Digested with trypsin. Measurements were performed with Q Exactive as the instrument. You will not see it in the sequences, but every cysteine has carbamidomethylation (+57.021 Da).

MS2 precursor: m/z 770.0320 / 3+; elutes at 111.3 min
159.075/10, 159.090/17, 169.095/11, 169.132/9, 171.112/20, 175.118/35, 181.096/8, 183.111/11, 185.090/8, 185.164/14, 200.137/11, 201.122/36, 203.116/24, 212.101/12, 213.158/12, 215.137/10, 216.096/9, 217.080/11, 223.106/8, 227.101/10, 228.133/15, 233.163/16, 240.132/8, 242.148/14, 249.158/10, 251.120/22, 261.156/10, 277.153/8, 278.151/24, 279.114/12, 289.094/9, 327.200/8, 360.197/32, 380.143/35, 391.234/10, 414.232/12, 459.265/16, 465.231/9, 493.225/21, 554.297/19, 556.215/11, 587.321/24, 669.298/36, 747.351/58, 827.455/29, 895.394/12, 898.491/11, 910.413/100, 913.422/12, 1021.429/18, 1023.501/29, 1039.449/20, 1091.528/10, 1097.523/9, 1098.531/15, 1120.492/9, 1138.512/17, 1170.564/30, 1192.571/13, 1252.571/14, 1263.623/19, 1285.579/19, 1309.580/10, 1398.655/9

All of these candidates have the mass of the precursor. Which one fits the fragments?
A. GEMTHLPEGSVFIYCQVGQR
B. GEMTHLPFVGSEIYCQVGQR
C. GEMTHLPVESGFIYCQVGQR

GEMTHLPEGSVFIYCQVGQR, labeled A. A count of matched b and y ions gives 15 for A, 12 for B and 13 for C.

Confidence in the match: 99%
Peak assignments: a2 = 159.075, y1 = 175.118, internal-QV-CO = 200.137, internal-PE = 227.101, internal-QV = 228.133, internal-FI-CO = 233.163, internal-IY-CO = 249.158, internal-FI = 261.156, internal-IY = 277.153, internal-CQ = 289.094, y3 = 360.197, y4 = 459.265, b5 = 556.215, y5 = 587.321, b6 = 669.298, y6 = 747.351, b8 = 895.394, y7 = 910.413, b10-H2O = 1021.429, y8 = 1023.501, b10 = 1039.449, b11-H2O = 1120.492, b11 = 1138.512, y9 = 1170.564, b12 = 1285.579, b13 = 1398.655